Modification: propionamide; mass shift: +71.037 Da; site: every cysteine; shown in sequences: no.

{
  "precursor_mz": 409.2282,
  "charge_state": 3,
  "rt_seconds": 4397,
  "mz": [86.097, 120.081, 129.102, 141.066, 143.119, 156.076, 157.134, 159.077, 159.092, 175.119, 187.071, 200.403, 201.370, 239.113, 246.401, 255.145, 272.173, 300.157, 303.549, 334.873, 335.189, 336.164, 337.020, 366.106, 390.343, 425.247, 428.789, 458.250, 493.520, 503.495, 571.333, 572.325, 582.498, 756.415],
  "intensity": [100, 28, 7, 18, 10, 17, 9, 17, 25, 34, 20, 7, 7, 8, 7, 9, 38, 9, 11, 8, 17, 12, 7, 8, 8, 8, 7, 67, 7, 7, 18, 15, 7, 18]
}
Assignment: GEIAVNALWPR (very high)
Elemental formula: C56H88N16O15 | Calculated mass: 1224.6615 Da | Mass error: +1.0 ppm | Matched intensity: 60% | Cleavages seen: 7 of 10 | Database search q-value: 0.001 | Measured neutral mass: 1224.663 Da | Stretches of unproven order: G1-E2, A4-V5, N6-A7
Ions assigned: {"86.097": "Imm-L/I", "159.077": "a2", "159.092": "Imm-W", "175.119": "y1", "187.071": "b2", "255.145": "y2-NH3", "272.173": "y2", "300.157": "b3", "458.250": "y3", "571.333": "y4", "756.415": "y6"}

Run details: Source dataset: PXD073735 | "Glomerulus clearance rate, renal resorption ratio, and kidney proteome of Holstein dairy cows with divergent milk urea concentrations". This one is from Bos taurus. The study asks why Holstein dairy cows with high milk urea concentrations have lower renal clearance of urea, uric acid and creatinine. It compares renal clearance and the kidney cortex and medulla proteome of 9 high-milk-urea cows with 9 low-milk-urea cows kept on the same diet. Sample details: strain: German Holstein; material: kidney cortex and medulla; medium: total mixed ration, 15% crude protein. Digestion was done with trypsin. These spectra were measured on Q Exactive HF.